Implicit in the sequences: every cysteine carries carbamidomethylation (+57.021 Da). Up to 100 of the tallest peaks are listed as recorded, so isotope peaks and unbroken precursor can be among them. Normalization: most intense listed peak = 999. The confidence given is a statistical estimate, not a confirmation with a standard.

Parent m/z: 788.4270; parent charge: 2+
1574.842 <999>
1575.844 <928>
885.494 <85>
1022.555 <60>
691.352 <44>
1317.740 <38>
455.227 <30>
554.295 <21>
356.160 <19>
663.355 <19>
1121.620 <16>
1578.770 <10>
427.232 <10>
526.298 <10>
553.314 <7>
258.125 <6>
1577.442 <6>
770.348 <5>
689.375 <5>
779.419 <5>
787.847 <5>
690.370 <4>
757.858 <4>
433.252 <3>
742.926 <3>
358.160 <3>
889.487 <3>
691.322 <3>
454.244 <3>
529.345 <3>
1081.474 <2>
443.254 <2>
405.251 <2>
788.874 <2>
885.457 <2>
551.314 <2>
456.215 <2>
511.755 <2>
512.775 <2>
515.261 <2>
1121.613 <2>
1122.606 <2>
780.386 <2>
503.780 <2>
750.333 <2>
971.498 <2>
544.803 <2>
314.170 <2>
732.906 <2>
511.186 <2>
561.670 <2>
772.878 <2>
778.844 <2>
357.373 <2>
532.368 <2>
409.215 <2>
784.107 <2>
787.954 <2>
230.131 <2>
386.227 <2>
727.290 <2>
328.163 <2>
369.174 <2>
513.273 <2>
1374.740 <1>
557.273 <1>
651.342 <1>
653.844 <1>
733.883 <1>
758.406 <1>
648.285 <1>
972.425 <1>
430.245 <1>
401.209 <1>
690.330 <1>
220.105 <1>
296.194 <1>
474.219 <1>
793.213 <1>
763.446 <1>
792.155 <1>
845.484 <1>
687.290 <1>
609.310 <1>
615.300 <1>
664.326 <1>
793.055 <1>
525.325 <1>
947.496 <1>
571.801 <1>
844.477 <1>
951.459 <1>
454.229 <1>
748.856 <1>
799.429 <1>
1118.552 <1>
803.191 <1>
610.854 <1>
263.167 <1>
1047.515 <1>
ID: (-17.03)-QFPVVHPVCAVALR - 90%
Mods: cyclisation to pyroglutamate on the N-terminus
Chemical formula: C73H114N20O17S
Calculated monoisotopic mass: 1574.8392 Da
Precursor mass error: +0.2 ppm
Cleavages seen: 9 of 13
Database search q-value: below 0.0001
From protein: Uncharacterized protein (Amuc_0362, B2UMZ5)
Taxon: Akkermansia muciniphila
Order not fixed by the main ion series: P7-V8, A10-V11, A12-R14
Explained peaks: internal-PVV 296.19; a(3) 328.16; b(3) 356.16; a(4) 427.23; internal-PVVH 433.25; y(8)++ 443.25; b(4) 455.23; a(5) 526.30; y(5) 529.35; b(5) 554.30; b(11)++ 609.31; y(11)++ 610.85; a(6) 663.36; y(6) 689.38; b(6) 691.35; y(13)++ 732.91; precursor-H2O++ 779.42; y(8) 885.49; y(9) 1022.56; y(10) 1121.62; y(12) 1317.74; precursor 1575.84

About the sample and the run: Sample origin: Akkermansia muciniphila ATCC BAA-835. Sample details: strain: ATCC BAA-835; treatment: monoculture; medium: BHI base medium; material: cell pellet; time: 24 h. The protease used was trypsin. Recorded on timsTOF Pro.